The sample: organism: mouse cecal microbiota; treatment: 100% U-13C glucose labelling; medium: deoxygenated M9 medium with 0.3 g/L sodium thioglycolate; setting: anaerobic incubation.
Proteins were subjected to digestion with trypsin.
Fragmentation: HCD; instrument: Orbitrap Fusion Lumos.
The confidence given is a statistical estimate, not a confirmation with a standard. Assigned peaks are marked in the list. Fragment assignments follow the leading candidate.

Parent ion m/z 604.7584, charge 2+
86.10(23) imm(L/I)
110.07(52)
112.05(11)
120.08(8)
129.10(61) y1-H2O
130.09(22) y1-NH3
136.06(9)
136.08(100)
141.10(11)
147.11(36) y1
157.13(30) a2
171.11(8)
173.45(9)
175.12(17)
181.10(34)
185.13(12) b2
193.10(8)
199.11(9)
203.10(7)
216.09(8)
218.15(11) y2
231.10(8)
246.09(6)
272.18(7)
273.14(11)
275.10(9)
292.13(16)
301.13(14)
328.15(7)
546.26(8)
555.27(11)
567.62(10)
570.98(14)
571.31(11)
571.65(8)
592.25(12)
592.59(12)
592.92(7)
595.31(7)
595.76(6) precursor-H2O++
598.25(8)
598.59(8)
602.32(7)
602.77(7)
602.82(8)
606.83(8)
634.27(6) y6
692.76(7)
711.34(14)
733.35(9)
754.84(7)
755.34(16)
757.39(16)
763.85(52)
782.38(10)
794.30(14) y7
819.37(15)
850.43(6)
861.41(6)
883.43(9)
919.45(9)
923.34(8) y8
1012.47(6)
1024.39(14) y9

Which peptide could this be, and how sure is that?
ALTEC(cam)DGDEAK - 0.99